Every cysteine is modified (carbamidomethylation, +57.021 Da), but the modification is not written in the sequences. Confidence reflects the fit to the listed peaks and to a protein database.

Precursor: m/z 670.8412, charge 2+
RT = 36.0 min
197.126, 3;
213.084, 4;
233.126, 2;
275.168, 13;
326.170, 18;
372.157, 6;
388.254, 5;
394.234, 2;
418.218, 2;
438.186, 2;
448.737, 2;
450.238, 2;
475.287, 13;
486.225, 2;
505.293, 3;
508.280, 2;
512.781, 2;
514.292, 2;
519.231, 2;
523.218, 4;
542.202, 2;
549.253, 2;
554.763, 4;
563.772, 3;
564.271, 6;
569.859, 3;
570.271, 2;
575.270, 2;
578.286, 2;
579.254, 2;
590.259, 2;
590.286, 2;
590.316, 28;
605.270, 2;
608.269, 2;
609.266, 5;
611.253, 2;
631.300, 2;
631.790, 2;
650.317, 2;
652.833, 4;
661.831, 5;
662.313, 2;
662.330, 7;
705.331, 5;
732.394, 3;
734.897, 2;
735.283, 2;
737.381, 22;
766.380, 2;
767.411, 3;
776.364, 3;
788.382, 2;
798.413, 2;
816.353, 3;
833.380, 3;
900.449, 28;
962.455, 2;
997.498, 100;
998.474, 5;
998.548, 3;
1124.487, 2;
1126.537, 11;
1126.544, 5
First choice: LTEPYFDSIAGK [99%]
Modified residues: none
Formula: C62H93N13O20
Calculated monoisotopic mass: 1339.6660 Da
Protein match: Methyl-accepting chemotaxis protein (CCNA_02364, A0A0H3CBW6)
Residues: 176-187
Taxon: Caulobacter vibrioides
Neutral mass: 1339.668 Da
Order taken from the database: L1-T2, A10-K12
What each peak is: 997.498: y9, 900.449: y8, 590.316: y6, 737.381: y7, 326.170: b3-H2O, 275.168: y3, 475.287: y5, 662.330: precursor-NH3++, 1126.544: y10, 388.254: y4, 661.831: precursor-H2O++, 554.763: y10-H2O++, 523.218: int(PYFD), 563.772: y10++, 197.126: b2-H2O

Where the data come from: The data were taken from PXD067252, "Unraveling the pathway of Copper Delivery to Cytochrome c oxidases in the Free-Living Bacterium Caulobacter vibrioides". Species of origin: Caulobacter vibrioides NA1000. Conditions of this sample: strain: NA1000; material: whole cells. Enzyme used for proteolysis: trypsin. The spectra were recorded on timsTOF Pro.